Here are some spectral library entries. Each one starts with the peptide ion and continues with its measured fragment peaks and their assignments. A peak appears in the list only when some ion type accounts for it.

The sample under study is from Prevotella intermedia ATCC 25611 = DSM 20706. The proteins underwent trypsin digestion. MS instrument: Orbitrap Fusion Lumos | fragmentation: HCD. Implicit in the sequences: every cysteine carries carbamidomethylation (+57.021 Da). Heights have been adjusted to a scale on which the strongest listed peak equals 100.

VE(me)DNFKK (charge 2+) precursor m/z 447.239
84.080(27) imm. K-NH3
120.080(10) imm. F
129.102(100) y1-H2O
130.086(18) y1-NH3
147.112(16) y1
215.139(59) a2
243.134(17) b2
275.208(19) y2
358.162(7) b3
377.146(10) internal DNF
388.700(8) y6-H2O^2+
422.274(7) y3
520.203(6) internal E(me)DNF
536.319(12) y4
651.346(49) y5
794.405(53) y6
Reliability: 90%

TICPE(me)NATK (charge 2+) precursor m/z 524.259
84.080(5) imm. K-NH3
86.096(9) imm. L/I
129.102(27) y1-H2O
133.043(29) imm. C(cam)
147.112(5) y1
187.144(100) a2
215.139(19) b2
248.160(3) y2
337.179(4) y6^2+
355.160(3) internal PE(me)N
375.169(4) b3
401.147(3) internal CPE(me)
408.189(6) y7-H2O^2+
408.685(3) y7-NH3^2+
416.210(3) y4-NH3
417.194(21) y7^2+
426.197(3) internal PE(me)NA
433.240(6) y4
576.298(5) y5
673.350(47) y6
815.374(5) y7-H2O
816.357(9) y7-NH3
833.380(48) y7
Reliability: 90%

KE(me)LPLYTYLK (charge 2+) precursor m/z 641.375
101.107(6) a1
129.102(62) y1-H2O
130.086(8) y1-NH3
136.075(14) imm. Y
147.112(16) y1
211.143(7) internal LP
254.149(31) b2-H2O
255.133(14) b2-NH3
260.196(12) y2
272.159(6) b2
357.249(7) a3
367.233(16) b3-H2O
368.217(10) b3-NH3
374.206(6) internal PLY
385.243(24) b3
423.258(8) y3
449.254(5) y7^2+
475.253(8) internal PLYT
524.306(10) y4
632.858(12) precursor-NH3^2+
638.316(10) internal PLYTY
687.368(10) y5
751.400(12) internal PLYTYL
859.491(5) b7
897.504(100) y7
1010.587(44) y8
1022.552(7) b8
1135.630(5) b9
1153.646(25) y9
Reliability: 90%